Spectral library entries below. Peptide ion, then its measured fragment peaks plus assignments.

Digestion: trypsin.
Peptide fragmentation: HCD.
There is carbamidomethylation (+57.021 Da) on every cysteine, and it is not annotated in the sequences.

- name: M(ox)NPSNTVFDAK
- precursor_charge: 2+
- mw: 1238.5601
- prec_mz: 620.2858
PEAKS
• 101.071 — 8
• 102.055 — 4
• 110.072 — 4
• 120.081 — 4 (Imm-F)
• 129.102 — 8 (y1-H2O)
• 130.086 — 3 (y1-NH3)
• 136.076 — 4
• 147.112 — 9 (y1)
• 153.066 — 3
• 173.128 — 44
• 175.119 — 12
• 181.060 — 13
• 198.087 — 11 (b2-CH4SO)
• 199.071 — 5
• 200.139 — 5 (y2-H2O)
• 201.123 — 24 (y2-NH3)
• 216.098 — 5
• 217.064 — 29
• 217.083 — 17
• 218.150 — 15 (y2)
• 245.079 — 26
• 262.085 — 20 (b2)
• 270.143 — 3
• 272.171 — 15
• 278.114 — 4
• 288.119 — 5
• 289.161 — 6
• 303.130 — 3 (int(SNT))
• 310.176 — 3
• 333.177 — 6 (y3)
• 342.092 — 8
• 360.103 — 56
• 400.183 — 3 (int(PSNT))
• 409.231 — 4
• 445.196 — 3
• 480.246 — 10 (y4)
• 481.240 — 6 (y9-NH3^2)
• 489.748 — 6 (y9^2)
• 499.253 — 3 (int(PSNTV))
• 554.256 — 8
• 577.320 — 16
• 579.308 — 4 (y5)
• 579.774 — 3
• 612.281 — 3
• 625.293 — 5
• 664.352 — 11
• 679.306 — 4
• 680.357 — 4 (y6)
• 682.316 — 29
• 751.333 — 4
• 761.344 — 4
• 765.401 — 11
• 769.346 — 100
• 794.400 — 5 (y7)
• 851.465 — 3
• 881.435 — 9 (y8)
• 882.432 — 20
• 894.443 — 3
• 961.475 — 3
• 978.487 — 33 (y9)
• 997.454 — 22
• 1008.478 — 4
• 1123.503 — 5
• 1270.580 — 3
Confidence in the match: almost certain, 99%

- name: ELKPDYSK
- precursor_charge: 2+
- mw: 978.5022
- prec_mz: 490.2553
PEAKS
• 101.071 — 6
• 102.055 — 20 (a1)
• 110.071 — 14
• 116.016 — 7
• 120.081 — 22
• 129.066 — 9
• 129.102 — 100 (y1-H2O)
• 130.086 — 14 (y1-NH3)
• 133.043 — 21
• 136.075 — 56 (Imm-Y)
• 147.112 — 23 (y1)
• 159.076 — 5
• 162.021 — 20
• 173.092 — 5
• 173.128 — 5
• 175.119 — 11
• 179.048 — 64
• 181.060 — 6
• 183.076 — 4
• 187.144 — 8
• 188.103 — 7
• 193.097 — 8
• 197.128 — 11
• 198.087 — 5
• 201.086 — 5
• 201.123 — 6
• 213.087 — 8
• 215.138 — 17 (a2)
• 216.097 — 11
• 216.137 — 6 (y2-H2O)
• 234.145 — 10 (y2)
• 247.108 — 6
• 248.161 — 5
• 262.140 — 5
• 265.118 — 9
• 278.115 — 6
• 290.080 — 13
• 293.112 — 16
• 303.145 — 6
• 307.143 — 4
• 334.139 — 5
• 369.194 — 4 (y6^2)
• 376.149 — 6 (int(PDY))
• 390.175 — 4
• 397.207 — 14 (y3)
• 445.173 — 5
• 481.253 — 22 (precursor-H2O^2)
• 495.203 — 6 (y4-NH3)
• 507.268 — 5
• 508.204 — 7
• 510.263 — 5
• 565.299 — 7 (b5-H2O)
• 591.276 — 6 (y5-H2O)
• 594.299 — 12
• 609.286 — 42 (y5)
• 614.324 — 8
• 623.349 — 4
• 658.262 — 5
• 665.334 — 14
• 694.387 — 6
• 737.382 — 9 (y6)
• 764.355 — 6
• 778.415 — 6
• 880.446 — 9
Confidence in the match: highly likely, 90%

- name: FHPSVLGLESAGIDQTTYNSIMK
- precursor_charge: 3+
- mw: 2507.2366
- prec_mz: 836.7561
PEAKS
• 100.796 — 18
• 101.071 — 26 (Imm-Q)
• 102.056 — 22 (Imm-E)
• 104.007 — 18
• 110.071 — 19 (Imm-H)
• 110.697 — 16
• 120.081 — 98 (Imm-F)
• 129.102 — 35 (y1-H2O)
• 130.085 — 16 (y1-NH3)
• 133.061 — 18
• 136.076 — 35 (Imm-Y)
• 143.118 — 24 (int(LG-CO))
• 147.113 — 46 (y1)
• 156.095 — 15
• 166.061 — 15
• 171.114 — 23 (int(LG))
• 211.144 — 24
• 244.092 — 42 (int(DQ))
• 258.144 — 36
• 266.514 — 15
• 268.109 — 24
• 278.154 — 34 (y2)
• 279.171 — 22
• 284.159 — 20 (int(PSV))
• 285.133 — 70 (b2)
• 303.315 — 32
• 315.168 — 18
• 384.152 — 16
• 426.241 — 21 (b8^2)
• 478.266 — 22 (y4)
• 491.188 — 22
• 525.273 — 26 (b10-H2O^2)
• 580.307 — 18
• 592.305 — 21 (y5)
• 738.386 — 35 (b7)
• 755.373 — 31 (y6)
• 807.398 — 23
• 809.427 — 19
• 819.378 — 31
• 828.394 — 20
• 851.467 — 62 (b8)
• 856.419 — 54 (y7)
• 869.387 — 18
• 906.464 — 22
• 957.470 — 73 (y8)
• 980.508 — 46 (b9)
• 1005.534 — 33
• 1009.497 — 23
• 1030.531 — 21
• 1031.530 — 23
• 1049.521 — 26 (b10-H2O)
• 1067.531 — 34 (b10)
• 1068.518 — 22 (y9-NH3)
• 1085.524 — 37 (y9)
• 1138.576 — 24 (b11)
• 1144.606 — 33
• 1182.559 — 27 (y10-H2O)
• 1195.612 — 87 (b12)
• 1200.558 — 100 (y10)
• 1313.580 — 21
• 1344.684 — 43
• 1354.763 — 22
• 1370.648 — 21 (y12)
• 1371.676 — 22
Confidence in the match: almost certain, 99%

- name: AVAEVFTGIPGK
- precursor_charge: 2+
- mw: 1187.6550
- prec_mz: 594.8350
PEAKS
• 102.055 — 2 (Imm-E)
• 104.053 — 3
• 110.072 — 2
• 120.081 — 4 (Imm-F)
• 129.102 — 6 (y1-H2O)
• 130.068 — 2
• 130.086 — 3 (y1-NH3)
• 136.076 — 3
• 143.118 — 55 (a2)
• 147.113 — 9 (y1)
• 155.082 — 3 (int(PG))
• 159.113 — 2
• 166.053 — 7
• 171.113 — 39 (b2)
• 173.092 — 8 (int(AE-CO))
• 175.090 — 6
• 185.129 — 2
• 185.165 — 4
• 186.124 — 2 (y2-H2O)
• 197.128 — 2
• 199.144 — 2
• 201.087 — 21 (int(AE))
• 201.120 — 3
• 203.085 — 3
• 204.134 — 10 (y2)
• 213.160 — 4
• 237.090 — 3
• 242.150 — 13 (b3)
• 263.106 — 7
• 272.161 — 2 (int(TGI))
• 283.175 — 4 (y3-H2O)
• 288.133 — 2
• 300.155 — 12 (int(VAE))
• 301.187 — 100 (y3)
• 328.150 — 2
• 343.199 — 5 (a4)
• 371.191 — 12 (b4)
• 391.235 — 5
• 405.212 — 2 (int(VFTG))
• 414.271 — 3 (y4)
• 419.230 — 4 (int(FTGI))
• 442.265 — 2 (a5)
• 447.225 — 2 (int(AEVF))
• 458.752 — 2
• 470.259 — 2 (b5)
• 471.293 — 5 (y5)
• 500.277 — 2
• 516.245 — 2
• 534.256 — 2
• 572.340 — 9 (y6)
• 587.280 — 3
• 605.293 — 5
• 619.316 — 2
• 690.380 — 2 (a7)
• 700.365 — 3 (b7-H2O)
• 718.380 — 4 (b7)
• 719.409 — 22 (y7)
• 799.398 — 4
• 818.475 — 14 (y8)
• 947.519 — 8 (y9)
• 985.509 — 3
• 986.496 — 2
• 1018.556 — 16 (y10)
• 1056.528 — 2
Confidence in the match: almost certain, 99%